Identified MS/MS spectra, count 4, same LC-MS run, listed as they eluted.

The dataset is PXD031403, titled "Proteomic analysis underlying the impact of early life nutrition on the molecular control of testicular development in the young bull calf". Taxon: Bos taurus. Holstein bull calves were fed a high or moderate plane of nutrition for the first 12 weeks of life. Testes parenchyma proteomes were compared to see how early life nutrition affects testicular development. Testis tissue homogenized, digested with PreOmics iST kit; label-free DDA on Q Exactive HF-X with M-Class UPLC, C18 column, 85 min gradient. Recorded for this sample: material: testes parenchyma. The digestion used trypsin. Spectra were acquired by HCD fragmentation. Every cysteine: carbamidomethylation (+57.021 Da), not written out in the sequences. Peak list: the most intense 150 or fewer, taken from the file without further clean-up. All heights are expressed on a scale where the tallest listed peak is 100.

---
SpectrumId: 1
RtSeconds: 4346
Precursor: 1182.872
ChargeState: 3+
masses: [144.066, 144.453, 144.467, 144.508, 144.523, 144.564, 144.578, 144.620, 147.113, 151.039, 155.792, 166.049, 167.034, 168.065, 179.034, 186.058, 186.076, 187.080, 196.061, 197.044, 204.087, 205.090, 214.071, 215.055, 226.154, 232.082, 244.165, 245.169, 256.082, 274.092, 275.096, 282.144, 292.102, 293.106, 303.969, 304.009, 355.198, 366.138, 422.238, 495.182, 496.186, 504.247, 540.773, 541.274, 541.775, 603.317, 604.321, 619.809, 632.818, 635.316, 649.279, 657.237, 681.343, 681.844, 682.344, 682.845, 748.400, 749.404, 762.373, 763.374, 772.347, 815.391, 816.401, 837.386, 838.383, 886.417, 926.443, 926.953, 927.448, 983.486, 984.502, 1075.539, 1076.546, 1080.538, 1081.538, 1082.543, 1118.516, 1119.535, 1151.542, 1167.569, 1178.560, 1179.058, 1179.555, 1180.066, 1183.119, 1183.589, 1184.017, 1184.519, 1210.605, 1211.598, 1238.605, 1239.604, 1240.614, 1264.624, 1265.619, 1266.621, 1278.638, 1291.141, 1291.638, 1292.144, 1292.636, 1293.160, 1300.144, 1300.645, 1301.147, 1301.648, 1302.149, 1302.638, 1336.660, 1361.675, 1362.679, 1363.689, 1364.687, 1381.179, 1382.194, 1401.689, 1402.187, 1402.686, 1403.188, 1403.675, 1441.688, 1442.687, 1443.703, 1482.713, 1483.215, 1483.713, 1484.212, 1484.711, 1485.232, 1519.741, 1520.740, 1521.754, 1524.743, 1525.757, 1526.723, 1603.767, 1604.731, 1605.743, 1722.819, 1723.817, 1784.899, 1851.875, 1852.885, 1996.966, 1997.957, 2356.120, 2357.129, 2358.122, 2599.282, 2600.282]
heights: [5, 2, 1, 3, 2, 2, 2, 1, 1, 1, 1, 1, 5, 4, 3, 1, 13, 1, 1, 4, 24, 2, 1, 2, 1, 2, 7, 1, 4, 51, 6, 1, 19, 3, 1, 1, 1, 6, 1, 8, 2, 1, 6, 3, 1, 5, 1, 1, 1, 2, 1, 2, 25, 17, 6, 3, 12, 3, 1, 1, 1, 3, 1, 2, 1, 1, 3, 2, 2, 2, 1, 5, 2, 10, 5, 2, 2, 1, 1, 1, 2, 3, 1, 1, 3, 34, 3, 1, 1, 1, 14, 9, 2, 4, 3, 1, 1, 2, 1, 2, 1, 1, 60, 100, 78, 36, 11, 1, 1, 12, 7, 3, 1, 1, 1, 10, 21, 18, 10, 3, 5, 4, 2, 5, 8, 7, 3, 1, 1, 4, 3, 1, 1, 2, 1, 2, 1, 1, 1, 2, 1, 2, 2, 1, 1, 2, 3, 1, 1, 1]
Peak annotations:
ox HexNAc fragment	144.07
y1	147.11
ox HexNAc-2H2O	168.07
ox HexNAc-H2O	186.08
ox HexNAc-H2O isotope	187.08
ox HexNAc	204.09
ox HexNAc isotope	205.09
y2-H2O	226.15
y2	244.17
y2 isotope	245.17
ox NeuAc-H2O	274.09
ox NeuAc-H2O isotope	275.10
int(PPS)	282.14
ox NeuAc	292.10
ox NeuAc isotope	293.11
y3-H2O	355.20
ox HexHexNAc	366.14
y4	504.25
y10(2+)	540.77
y10(2+) isotope	541.27
y10(2+) 2nd isotope	541.78
y5	603.32
y5 isotope	604.32
b10(2+)	619.81
y12(2+)	632.82
b5	635.32
ox HexHexNAcNeuAc	657.24
y13(2+)	681.34
y13(2+) isotope	681.84
y13(2+) 2nd isotope	682.34
y13(2+) 3rd isotope	682.85
b6	748.40
b6 isotope	749.40
y7	815.39
y7 isotope	816.40
y17(2+)	926.44
y9	983.49
b9	1075.54
b9 isotope	1076.55
y10	1080.54
y10 isotope	1081.54
y10 2nd isotope	1082.54
y11	1167.57
b21(2+)	1178.56
b21(2+) isotope	1179.06
b21(2+) 2nd isotope	1179.56
b21(2+) 3rd isotope	1180.07
a10	1210.61
a10 isotope	1211.60
b10	1238.61
b10 isotope	1239.60
b10 2nd isotope	1240.61
y12	1264.62
y12 isotope	1265.62
y12 2nd isotope	1266.62
Y0(2+)	1300.14
Y0(2+) isotope	1300.65
Y0(2+) 2nd isotope	1301.15
Y0(2+) 3rd isotope	1301.65
y13	1361.68
y13 isotope	1362.68
y13 2nd isotope	1363.69
y13 3rd isotope	1364.69
Y1(2+)	1401.69
Y1(2+) isotope	1402.19
Y1(2+) 2nd isotope	1402.69
Y1(2+) 3rd isotope	1403.19
b13	1519.74
b13 isotope	1520.74
b13 2nd isotope	1521.75
y14	1524.74
y14 isotope	1525.76
b16	1784.90
y17	1851.88
y17 isotope	1852.89
b18	1996.97
b18 isotope	1997.96
b21	2356.12
b21 isotope	2357.13
b21 2nd isotope	2358.12
Y0	2599.28
Y0 isotope	2600.28
Assignment: YRSEVLPTEYPPSPPAPDVMEPK and O-linked sugar of composition HexNAc1Hex1NeuAc2 (+947.323 Da), position not fixed by the fragments
Estimated confidence: strong
Other contenders: none

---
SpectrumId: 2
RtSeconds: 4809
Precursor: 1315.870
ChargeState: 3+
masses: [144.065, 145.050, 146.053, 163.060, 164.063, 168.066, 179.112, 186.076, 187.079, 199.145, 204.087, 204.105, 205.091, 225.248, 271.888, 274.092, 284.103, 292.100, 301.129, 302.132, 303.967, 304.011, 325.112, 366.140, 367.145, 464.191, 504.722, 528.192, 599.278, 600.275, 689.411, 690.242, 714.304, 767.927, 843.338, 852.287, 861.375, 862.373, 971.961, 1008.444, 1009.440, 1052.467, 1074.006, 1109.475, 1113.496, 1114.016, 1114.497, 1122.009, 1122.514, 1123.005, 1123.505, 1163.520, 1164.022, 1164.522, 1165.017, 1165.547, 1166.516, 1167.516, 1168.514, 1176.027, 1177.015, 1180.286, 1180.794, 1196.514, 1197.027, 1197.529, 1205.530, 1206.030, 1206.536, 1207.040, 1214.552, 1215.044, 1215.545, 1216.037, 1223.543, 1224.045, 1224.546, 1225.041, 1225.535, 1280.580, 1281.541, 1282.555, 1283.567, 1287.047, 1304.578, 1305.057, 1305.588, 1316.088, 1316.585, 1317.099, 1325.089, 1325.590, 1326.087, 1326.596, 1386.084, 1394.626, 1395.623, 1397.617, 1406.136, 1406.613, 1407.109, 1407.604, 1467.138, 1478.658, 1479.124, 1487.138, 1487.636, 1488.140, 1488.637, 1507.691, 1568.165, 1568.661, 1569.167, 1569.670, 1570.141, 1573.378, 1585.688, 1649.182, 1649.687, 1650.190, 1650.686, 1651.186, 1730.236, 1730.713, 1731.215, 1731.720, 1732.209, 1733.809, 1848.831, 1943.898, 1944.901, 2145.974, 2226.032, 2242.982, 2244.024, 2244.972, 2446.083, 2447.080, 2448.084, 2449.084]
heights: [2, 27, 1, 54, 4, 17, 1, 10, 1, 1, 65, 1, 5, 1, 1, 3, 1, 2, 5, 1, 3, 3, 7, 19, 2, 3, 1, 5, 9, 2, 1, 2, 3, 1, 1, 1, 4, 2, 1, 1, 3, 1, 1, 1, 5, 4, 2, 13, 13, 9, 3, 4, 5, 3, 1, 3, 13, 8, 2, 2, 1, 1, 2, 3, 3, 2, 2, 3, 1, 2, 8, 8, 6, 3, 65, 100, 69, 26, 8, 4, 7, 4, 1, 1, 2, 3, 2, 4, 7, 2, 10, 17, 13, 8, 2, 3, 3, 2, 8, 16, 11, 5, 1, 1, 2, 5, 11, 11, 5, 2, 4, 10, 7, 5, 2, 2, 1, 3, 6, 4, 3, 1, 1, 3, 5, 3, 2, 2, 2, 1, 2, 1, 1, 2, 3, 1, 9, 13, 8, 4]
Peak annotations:
ox HexNAc fragment	144.07
ox HexNAc-2H2O	168.07
ox HexNAc-H2O	186.08
ox HexNAc-H2O isotope	187.08
ox HexNAc	204.09
y3-H2O(2+)	204.11
ox HexNAc isotope	205.09
b2	301.13
b2 isotope	302.13
ox HexHexNAc	366.14
ox HexHexNAc isotope	367.15
b3	464.19
y8(2+)	504.72
ox Hex2HexNAc	528.19
y5	599.28
y6	714.30
y7	861.38
y7 isotope	862.37
y17(2+)	971.96
y8	1008.44
y9	1109.48
Y0(2+)	1122.01
Y0(2+) isotope	1122.51
y10	1166.52
y10 isotope	1167.52
y10 2nd isotope	1168.51
Y1(2+)	1223.54
Y1(2+) isotope	1224.05
Y1(2+) 2nd isotope	1224.55
Y1(2+) 3rd isotope	1225.04
y11	1281.54
y11 isotope	1282.56
y11 2nd isotope	1283.57
Y2(2+)	1325.09
Y2(2+) isotope	1325.59
Y2(2+) 2nd isotope	1326.09
Y2(2+) 3rd isotope	1326.60
y12	1394.63
y12 isotope	1395.62
Y4(2+)	1487.14
Y4(2+) isotope	1487.64
Y4(2+) 2nd isotope	1488.14
Y4(2+) 3rd isotope	1488.64
y13	1507.69
Y5(2+)	1568.17
Y5(2+) isotope	1568.66
Y5(2+) 2nd isotope	1569.17
Y5(2+) 3rd isotope	1569.67
Y0	2242.98
Y1	2446.08
Y1 isotope	2447.08
Y1 2nd isotope	2448.08
Y1 3rd isotope	2449.08
Assignment: YHYNGTLLDGTFFDSSYSR, glycosylated (about 1703 Da of glycan, composition uncertain)
Estimated confidence: strong
Other contenders: none

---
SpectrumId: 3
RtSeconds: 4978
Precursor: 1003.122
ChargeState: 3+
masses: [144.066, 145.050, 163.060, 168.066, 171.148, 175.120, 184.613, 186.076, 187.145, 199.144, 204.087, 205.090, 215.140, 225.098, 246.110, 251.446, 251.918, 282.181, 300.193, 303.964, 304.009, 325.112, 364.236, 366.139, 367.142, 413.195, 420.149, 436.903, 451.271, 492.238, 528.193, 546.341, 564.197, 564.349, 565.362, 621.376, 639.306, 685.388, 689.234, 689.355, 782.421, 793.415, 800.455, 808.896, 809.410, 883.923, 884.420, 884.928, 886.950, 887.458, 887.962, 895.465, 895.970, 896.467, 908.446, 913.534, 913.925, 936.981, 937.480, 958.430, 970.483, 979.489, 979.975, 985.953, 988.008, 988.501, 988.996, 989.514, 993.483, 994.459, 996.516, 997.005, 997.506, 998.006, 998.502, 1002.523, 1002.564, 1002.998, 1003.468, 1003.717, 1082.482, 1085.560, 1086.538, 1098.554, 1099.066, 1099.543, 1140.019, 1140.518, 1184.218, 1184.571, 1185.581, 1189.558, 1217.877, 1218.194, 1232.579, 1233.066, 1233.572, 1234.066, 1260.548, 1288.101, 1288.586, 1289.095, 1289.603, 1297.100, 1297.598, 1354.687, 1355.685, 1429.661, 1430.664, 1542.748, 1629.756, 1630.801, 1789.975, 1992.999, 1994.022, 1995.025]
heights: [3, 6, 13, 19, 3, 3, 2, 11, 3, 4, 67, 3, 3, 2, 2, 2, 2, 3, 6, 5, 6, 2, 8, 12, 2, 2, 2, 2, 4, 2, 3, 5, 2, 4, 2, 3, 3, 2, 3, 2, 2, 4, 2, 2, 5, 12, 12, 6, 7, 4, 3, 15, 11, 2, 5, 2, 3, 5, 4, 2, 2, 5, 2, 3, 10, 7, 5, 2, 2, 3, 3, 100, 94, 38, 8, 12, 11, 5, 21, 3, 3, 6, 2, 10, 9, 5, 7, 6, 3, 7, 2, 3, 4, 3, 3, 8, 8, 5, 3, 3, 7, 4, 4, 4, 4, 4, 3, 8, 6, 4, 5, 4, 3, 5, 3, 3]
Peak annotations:
ox HexNAc fragment	144.07
ox HexNAc-2H2O	168.07
y1	175.12
ox HexNAc-H2O	186.08
ox HexNAc	204.09
ox HexNAc isotope	205.09
int(HS)	225.10
b3	364.24
ox HexHexNAc	366.14
ox HexHexNAc isotope	367.14
b4	451.27
ox Hex2HexNAc	528.19
b5-H2O	546.34
b5	564.35
b6	621.38
b8	793.42
Y0(2+)	895.47
Y0(2+) isotope	895.97
Y0(2+) 2nd isotope	896.47
b9	908.45
y8-H2O	979.49
Y1(2+)	997.01
Y1(2+) isotope	997.51
Y1(2+) 2nd isotope	998.01
Y1(2+) 3rd isotope	998.50
Y2(2+)	1098.55
b13	1354.69
b13 isotope	1355.69
Y1	1993.00
Assignment: LLHSLGGDDYLGLFN[Glycan:HexNAc2Hex5]R selected as M+1
Estimated confidence: strong
Other contenders: none
Modifications: an N-glycan of composition HexNAc2Hex5 on N15
Intensity explained: 53%
Cleavages seen: 8 of 15
Residues the ladder does not order: L1-H3, G7-D8, Y10-L13, F14-N15

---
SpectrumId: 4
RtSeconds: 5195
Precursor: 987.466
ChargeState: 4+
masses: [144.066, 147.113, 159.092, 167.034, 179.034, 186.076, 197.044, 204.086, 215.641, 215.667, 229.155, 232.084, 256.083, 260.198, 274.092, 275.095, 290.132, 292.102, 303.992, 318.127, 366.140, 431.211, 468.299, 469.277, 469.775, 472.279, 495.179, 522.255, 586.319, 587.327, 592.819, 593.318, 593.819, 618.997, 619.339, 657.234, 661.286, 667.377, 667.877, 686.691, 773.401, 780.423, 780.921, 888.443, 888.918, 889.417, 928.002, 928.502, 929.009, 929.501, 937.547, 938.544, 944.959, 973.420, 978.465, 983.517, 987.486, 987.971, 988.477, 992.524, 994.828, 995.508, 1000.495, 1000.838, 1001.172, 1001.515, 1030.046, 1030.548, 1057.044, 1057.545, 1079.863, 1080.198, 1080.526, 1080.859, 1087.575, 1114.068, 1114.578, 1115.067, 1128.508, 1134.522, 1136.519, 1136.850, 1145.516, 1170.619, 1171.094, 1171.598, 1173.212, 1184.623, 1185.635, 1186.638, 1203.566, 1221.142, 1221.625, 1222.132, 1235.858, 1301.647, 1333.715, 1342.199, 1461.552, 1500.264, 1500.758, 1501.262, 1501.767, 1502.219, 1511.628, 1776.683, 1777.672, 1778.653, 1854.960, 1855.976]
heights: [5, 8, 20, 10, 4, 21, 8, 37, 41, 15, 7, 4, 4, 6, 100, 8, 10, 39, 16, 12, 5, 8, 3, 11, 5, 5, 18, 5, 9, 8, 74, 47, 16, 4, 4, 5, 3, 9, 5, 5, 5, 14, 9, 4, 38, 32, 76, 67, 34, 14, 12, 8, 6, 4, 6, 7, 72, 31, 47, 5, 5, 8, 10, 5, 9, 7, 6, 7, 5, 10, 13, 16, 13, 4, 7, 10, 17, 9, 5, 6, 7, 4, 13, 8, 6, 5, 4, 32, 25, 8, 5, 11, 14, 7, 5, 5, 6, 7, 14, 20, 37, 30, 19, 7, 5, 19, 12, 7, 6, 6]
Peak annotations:
ox HexNAc fragment	144.07
y1	147.11
imm(W)	159.09
ox HexNAc-H2O	186.08
ox HexNAc	204.09
y2	260.20
ox NeuAc-H2O	274.09
ox NeuAc-H2O isotope	275.10
a2	290.13
ox NeuAc	292.10
b2	318.13
ox HexHexNAc	366.14
b3	431.21
y8(2+)	469.28
y8(2+) isotope	469.78
int(PPTPE)	522.26
ox HexHexNAcNeuAc	657.23
y12(2+)	667.38
y12(2+) isotope	667.88
b6	773.40
y14(2+)	780.42
y14(2+) isotope	780.92
y17(2+)	928.00
y17(2+) isotope	928.50
y17(2+) 2nd isotope	929.01
y8	937.55
y8 isotope	938.54
y18-H2O(2+)	983.52
y18(2+)	992.52
y19(2+)	1057.04
y19(2+) isotope	1057.55
y20(2+)	1114.07
y20(2+) isotope	1114.58
b9-NH3	1128.51
y22(2+)	1221.14
Y0(2+)	1500.26
Y0(2+) isotope	1500.76
Y0(2+) 2nd isotope	1501.26
Y0(2+) 3rd isotope	1501.77
Assignment: WMLQTLNEEPPTPEPAVEPPRTPELK + O-linked sugar of composition HexNAc1Hex1NeuAc2 (+947.323 Da) (site open)
Estimated confidence: strong
Other contenders: none